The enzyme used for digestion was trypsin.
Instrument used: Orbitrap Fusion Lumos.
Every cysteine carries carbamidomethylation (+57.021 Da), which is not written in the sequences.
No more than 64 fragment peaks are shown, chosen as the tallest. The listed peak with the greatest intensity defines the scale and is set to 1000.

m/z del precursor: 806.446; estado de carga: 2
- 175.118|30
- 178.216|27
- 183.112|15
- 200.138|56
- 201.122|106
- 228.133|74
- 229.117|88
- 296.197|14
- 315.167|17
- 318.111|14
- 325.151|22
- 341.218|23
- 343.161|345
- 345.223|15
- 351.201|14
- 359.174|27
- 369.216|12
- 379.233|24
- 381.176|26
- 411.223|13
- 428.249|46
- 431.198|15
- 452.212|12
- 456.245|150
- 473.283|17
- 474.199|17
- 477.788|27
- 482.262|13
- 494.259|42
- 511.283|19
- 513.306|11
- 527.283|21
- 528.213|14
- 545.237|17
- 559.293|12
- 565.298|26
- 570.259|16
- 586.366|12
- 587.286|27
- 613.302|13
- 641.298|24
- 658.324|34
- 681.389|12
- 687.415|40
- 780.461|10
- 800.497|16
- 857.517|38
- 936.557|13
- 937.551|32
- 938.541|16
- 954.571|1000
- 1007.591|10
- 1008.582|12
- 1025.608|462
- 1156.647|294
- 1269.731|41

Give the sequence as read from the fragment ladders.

Given a precursor m/z of 806.446 and a charge of 2+, the neutral mass equals 1610.877 Da.

y series, reading in from the C-terminus, initial value water plus a proton (19.018):
y1 175.118: +156.100 = R
y3 345.223: +170.105 = possibly A + V, or G + L/I (order not shown)
y4 473.283: +128.060 = Q
y5 586.366: +113.083 = L/I
y6 687.415: +101.049 = T
y7 800.497: +113.082 = L/I
y8 857.517: +57.020 = G
y9 954.571: +97.054 = P
y10 1025.608: +71.037 = A
y11 1156.647: +131.039 = M
y12 1269.731: +113.084 = L/I
Whole peptide (MH+) minus the last y ion: 342.15 = a gap of unknown composition

b series from the N-terminal end, starting value H+ (1.007):
b2 229.117: +228.110 = possibly D + L/I, or E + V, or M + P (order not shown)
b3 343.161: +114.044 = N
b4 456.245: +113.084 = L/I
b5 587.286: +131.041 = M
b6 658.324: +71.038 = A

These steps get as far as [228.110 Da]NLMAPGLTLQ[170.105 Da]R, leaving the gaps open. Mass does not tell L from I, so L stands for either.

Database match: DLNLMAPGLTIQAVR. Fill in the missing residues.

DL weighs 228.111, for the gap of 228.110.
AV weighs 170.106, for the gap of 170.105.
Total: 1610.881 Da calculated, 1610.877 Da from the precursor.

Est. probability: 99%
Ions assigned: [(954.571, "y9"), (1025.608, "y10"), (343.161, "b3"), (1156.647, "y11"), (456.245, "b4"), (201.122, "a2"), (229.117, "b2"), (228.133, "int. LN"), (200.138, "int. LN-CO"), (428.249, "a4"), (1269.731, "y12"), (687.415, "y6"), (857.517, "y8"), (658.324, "b6"), (937.551, "y9-NH3"), (175.118, "y1"), (359.174, "int. NLM"), (477.788, "y9^2"), (587.286, "b5"), (641.298, "b6-NH3"), (341.218, "int. LNL"), (325.151, "b3-H2O"), (473.283, "y4"), (315.167, "a3"), (570.259, "b5-NH3"), (800.497, "y7"), (345.223, "y3"), (936.557, "y9-H2O"), (586.366, "y5"), (369.216, "int. PGLT"), (559.293, "a5"), (1008.582, "y10-NH3"), (513.306, "y10^2"), (1007.591, "y10-H2O")]